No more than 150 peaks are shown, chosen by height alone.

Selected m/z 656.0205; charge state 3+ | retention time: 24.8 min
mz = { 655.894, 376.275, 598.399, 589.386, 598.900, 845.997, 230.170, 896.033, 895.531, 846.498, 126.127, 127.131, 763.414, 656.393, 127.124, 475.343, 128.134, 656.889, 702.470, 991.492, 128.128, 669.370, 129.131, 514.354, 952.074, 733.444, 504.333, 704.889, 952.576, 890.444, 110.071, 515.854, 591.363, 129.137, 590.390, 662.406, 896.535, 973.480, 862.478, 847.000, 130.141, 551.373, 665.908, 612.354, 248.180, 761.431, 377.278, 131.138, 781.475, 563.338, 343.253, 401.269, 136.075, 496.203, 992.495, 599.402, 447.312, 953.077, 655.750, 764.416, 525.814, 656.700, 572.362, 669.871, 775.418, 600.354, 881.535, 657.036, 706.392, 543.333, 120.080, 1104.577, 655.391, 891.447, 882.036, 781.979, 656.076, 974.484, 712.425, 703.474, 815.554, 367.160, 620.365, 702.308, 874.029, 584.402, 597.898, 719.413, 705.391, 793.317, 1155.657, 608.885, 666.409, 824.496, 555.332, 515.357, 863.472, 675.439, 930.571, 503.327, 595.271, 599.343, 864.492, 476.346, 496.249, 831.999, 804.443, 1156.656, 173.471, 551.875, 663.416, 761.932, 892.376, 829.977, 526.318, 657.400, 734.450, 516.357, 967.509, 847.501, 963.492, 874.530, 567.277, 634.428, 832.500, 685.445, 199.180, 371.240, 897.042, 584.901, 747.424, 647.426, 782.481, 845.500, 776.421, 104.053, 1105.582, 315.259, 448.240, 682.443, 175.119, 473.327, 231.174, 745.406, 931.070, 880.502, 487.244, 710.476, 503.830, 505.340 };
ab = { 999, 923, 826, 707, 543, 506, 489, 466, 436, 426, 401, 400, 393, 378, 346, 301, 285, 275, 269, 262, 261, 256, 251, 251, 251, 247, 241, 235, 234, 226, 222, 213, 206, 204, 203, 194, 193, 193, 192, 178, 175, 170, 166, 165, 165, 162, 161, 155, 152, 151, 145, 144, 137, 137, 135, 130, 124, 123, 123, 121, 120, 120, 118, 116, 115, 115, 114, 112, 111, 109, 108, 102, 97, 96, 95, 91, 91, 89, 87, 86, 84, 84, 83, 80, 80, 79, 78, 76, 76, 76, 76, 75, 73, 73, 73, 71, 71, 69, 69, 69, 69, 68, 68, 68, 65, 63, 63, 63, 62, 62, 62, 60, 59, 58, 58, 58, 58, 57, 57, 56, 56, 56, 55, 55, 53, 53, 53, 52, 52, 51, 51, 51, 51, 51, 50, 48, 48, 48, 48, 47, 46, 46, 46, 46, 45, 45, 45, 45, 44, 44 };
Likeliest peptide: (tmt)-LPDGYDTIVGDSGAK(tmt) [near certain]
Monoisotopic mass: 1965.0461 Da
Mass error: -3.3 ppm
Cleavages seen: 13 of 14
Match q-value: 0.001
Precursor neutral mass: 1965.040 Da
Explained peaks: y1 (376.275) | y2 (447.312) | y3 (504.333) | y4 (591.363) | y5 (706.392) | y6 (763.414) | y7 (862.478) | b1 (343.253) | b3 (555.332) | b4 (612.354) | b5 (775.418) | b6 (890.444) | b7 (991.492) | b8 (1104.577) | y6-H2O (745.406) | b7-H2O (973.480) | a1 (315.259) | a5 (747.424) | a7 (963.492) | imm(Y) (136.075) | cleaved tag (230.170) | reporter ion (126.127) | reporter ion (127.124) | reporter ion (127.131) | reporter ion (128.128) | reporter ion (128.134) | reporter ion (129.131) | reporter ion (129.137) | reporter ion (130.141) | reporter ion (131.138) | cleaved tag M+1 (231.174) | y1 M+1 (377.278) | y3 M+1 (505.340) | y6 M+1 (764.416) | b5 M+1 (776.421) | b6 M+1 (891.447) | b7-H2O M+1 (974.484) | b7 M+1 (992.495) | b8 M+1 (1105.582)

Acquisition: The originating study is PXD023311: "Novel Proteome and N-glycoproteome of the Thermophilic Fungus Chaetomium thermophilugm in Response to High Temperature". Sample origin: Thermochaetoides thermophila. Recorded for this sample: strain: CGMCC 3.17990; material: mycelium; medium: CCM medium; time: 3 days growth; temperature: 30, 50 and 55 °C mixed in one TMT set; fraction: 14. Protease: trypsin. The mass spectrometer used was Q Exactive Plus, with HCD as the fragmentation method.